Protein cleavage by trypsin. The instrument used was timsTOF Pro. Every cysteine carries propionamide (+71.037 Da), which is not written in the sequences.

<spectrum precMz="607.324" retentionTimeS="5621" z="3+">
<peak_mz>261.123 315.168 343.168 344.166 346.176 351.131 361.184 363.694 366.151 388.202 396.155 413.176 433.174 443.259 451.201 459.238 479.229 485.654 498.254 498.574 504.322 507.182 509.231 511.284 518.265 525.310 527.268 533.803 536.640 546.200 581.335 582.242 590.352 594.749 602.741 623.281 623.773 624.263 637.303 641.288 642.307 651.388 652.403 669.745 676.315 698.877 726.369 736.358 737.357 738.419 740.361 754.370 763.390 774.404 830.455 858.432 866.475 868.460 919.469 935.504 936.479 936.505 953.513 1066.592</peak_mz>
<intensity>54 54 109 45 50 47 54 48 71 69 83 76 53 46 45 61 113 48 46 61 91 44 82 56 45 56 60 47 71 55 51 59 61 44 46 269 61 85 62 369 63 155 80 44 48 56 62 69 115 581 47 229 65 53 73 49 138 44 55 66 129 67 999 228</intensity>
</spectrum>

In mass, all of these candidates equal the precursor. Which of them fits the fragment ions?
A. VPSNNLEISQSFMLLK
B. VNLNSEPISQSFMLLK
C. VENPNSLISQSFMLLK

VENPNSLISQSFMLLK, labeled C. How many b and y ions does each candidate match? 8 for A, 8 for B and 11 for C.

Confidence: 99%
Peak assignments: 953.51 -> y8, 738.42 -> y6, 641.29 -> b6, 623.28 -> b6-18, 754.37 -> b7, 1066.59 -> y9, 651.39 -> y5, 866.48 -> y7, 936.48 -> b9-18, 737.36 -> b7-17, 479.23 -> int. SFML, 343.17 -> b3, 504.32 -> y4, 624.26 -> b6-17, 413.18 -> int. NPNS, 366.15 -> int. SFM, 736.36 -> b7-18, 936.51 -> y8-18 isotope, 935.50 -> y8-18, 590.35 -> y10^2+, 315.17 -> a3, 581.34 -> y10-18^2+, 533.80 -> y9^2+